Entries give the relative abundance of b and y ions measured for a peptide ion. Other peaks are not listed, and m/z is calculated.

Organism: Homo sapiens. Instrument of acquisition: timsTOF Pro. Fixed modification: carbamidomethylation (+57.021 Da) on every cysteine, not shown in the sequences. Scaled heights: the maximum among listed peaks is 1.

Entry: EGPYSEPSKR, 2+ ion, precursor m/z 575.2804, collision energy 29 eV
487.299,1.00 y4
703.373,0.70 y6
866.437,0.57 y7
616.341,0.44 y5
534.219,0.40 b5
284.124,0.32 b3
390.246,0.30 y3
447.187,0.27 b4
963.489,0.24 y8

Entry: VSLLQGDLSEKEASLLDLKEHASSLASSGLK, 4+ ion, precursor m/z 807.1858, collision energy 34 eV
762.436,1.00 y8
1028.550,1.00 y20²⁺
928.510,0.84 y18²⁺
714.396,0.83 y14²⁺
1186.606,0.73 y12
657.854,0.72 y13²⁺
1314.701,0.71 y13
1427.785,0.62 y14
529.285,0.58 y11²⁺
884.994,0.58 y17²⁺
729.378,0.52 b14²⁺
920.505,0.52 y10
541.334,0.51 b5
300.192,0.49 b3
828.452,0.47 y16²⁺
413.276,0.43 b4
685.862,0.43 b13²⁺
1314.690,0.29 y25²⁺
1370.716,0.28 b13
1057.564,0.26 y11
598.356,0.13 b6
964.028,0.13 y19²⁺
1157.118,0.13 y22²⁺
849.468,0.10 y9

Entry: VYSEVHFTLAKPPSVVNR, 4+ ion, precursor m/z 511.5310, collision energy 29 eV
768.436,1.00 y7
384.722,0.70 y7²⁺
671.383,0.54 y6
448.769,0.52 y8²⁺
487.299,0.51 y4
638.340,0.48 b11²⁺
967.568,0.47 y9
574.331,0.44 y5
388.230,0.37 y3

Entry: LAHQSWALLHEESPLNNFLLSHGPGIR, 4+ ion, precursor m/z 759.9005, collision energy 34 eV
751.873,1.00 b13²⁺
322.187,0.96 b3
767.928,0.75 y14²⁺
442.277,0.68 y4
450.246,0.66 b4
499.299,0.64 y5
913.963,0.63 b16²⁺
362.198,0.57 y7²⁺
708.357,0.54 b12²⁺
548.817,0.52 y10²⁺
1044.519,0.45 b18²⁺
836.474,0.43 y8
636.358,0.42 y6
662.860,0.40 y12²⁺
510.785,0.39 b9²⁺
1020.562,0.39 b9
1269.648,0.39 b22²⁺
605.838,0.39 y11²⁺
475.283,0.38 y9²⁺
579.314,0.38 b10²⁺
811.444,0.37 y15²⁺
454.243,0.34 b8²⁺
970.984,0.32 b17²⁺
1157.621,0.31 b10
723.390,0.25 y7
1101.061,0.23 b19²⁺
949.558,0.21 y9
907.478,0.18 b8
1210.669,0.18 y11
537.278,0.18 b5
1250.658,0.17 y22²⁺
794.394,0.08 b7
856.941,0.08 b15²⁺
940.487,0.08 y17²⁺

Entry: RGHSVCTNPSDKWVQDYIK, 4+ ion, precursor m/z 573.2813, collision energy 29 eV
689.854,1.00 y11²⁺
383.211,0.92 y6²⁺
765.414,0.68 y6
423.260,0.64 y3
537.289,0.64 b5
438.221,0.43 b4
399.687,0.40 b7²⁺
1281.647,0.39 y10
951.493,0.31 y7
538.287,0.28 y4
912.410,0.19 b8

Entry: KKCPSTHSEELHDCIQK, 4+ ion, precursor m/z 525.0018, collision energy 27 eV
420.213,1.00 b7²⁺
463.729,0.71 b8²⁺
275.171,0.63 y2
548.286,0.58 y4
775.357,0.52 b13²⁺
592.772,0.51 b10²⁺
913.456,0.44 y7
1184.536,0.37 b10
840.886,0.28 y14²⁺
586.274,0.22 y9²⁺
800.372,0.11 y6
663.313,0.08 y5

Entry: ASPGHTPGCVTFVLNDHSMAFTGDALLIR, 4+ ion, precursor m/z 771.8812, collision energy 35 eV
936.985,1.00 y17²⁺
830.909,0.96 y15²⁺
533.243,0.85 b11²⁺
1061.043,0.85 y19²⁺
1114.007,0.83 b21²⁺
429.756,0.82 y8²⁺
700.435,0.79 y6
1040.472,0.69 b20²⁺
858.504,0.64 y8
865.362,0.64 b9
1010.520,0.60 y18²⁺
1207.650,0.60 y11
939.434,0.54 b18²⁺
551.257,0.39 b6
1065.478,0.31 b11
585.408,0.29 y5
401.287,0.28 y3
964.431,0.14 b10
514.371,0.12 y4
757.457,0.12 y7
1311.615,0.12 b13

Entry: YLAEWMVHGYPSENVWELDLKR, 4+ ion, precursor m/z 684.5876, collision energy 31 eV
959.531,1.00 y7
794.354,0.88 b6
277.155,0.76 b2
888.906,0.74 b15²⁺
531.325,0.72 y4
416.298,0.68 y3
1058.599,0.65 y8
921.960,0.56 y15²⁺
644.409,0.46 y5
971.495,0.31 y16²⁺
1172.642,0.15 y9
773.452,0.13 y6